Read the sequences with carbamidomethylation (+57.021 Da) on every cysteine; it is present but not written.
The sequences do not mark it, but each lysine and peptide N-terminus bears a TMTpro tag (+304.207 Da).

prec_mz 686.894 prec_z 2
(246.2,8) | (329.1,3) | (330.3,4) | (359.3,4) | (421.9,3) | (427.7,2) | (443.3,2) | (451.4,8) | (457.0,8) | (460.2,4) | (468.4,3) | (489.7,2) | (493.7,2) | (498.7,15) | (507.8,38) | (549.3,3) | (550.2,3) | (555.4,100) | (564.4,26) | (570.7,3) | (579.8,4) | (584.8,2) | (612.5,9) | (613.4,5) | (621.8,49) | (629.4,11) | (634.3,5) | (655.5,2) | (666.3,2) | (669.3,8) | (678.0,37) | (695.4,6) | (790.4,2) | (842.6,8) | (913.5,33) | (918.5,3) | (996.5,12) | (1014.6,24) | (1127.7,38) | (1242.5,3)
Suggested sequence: YLNFATLNL
Estimated confidence: 99%
Mods: only the fixed ones; Chemical formula: C59[13C]7H102N12[15N]2O17; Monoisotopic mass: 1371.7723 Da; Protein: Rod cGMP-specific 3',5'-cyclic phosphodiesterase subunit beta (Pde6b, P23440); Position in protein: 212-220; Organism: Mus musculus; Neutral mass: 1371.773 Da
Peak labels:
y2	246.2
y3	359.3
y4-NH3	443.3
y4	460.2
b1	468.4
b2-NH3	564.4
precursor-H2O^2+	678.0
b3	695.4
b4	842.6
b5	913.5
b6-H2O	996.5
b6	1014.6
b7	1127.7

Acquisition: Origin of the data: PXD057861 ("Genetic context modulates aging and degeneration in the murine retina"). The sample was prepared from Mus musculus. Sample conditions: material: retina; mixed conditions: nine mouse strains at 4, 12 and 18 months, both sexes, plus pooled carrier channel. Digestion of the proteins employed trypsin. Acquired on Orbitrap Eclipse with CID. Fragments were measured at unit resolution, so match them within 0.5 m/z.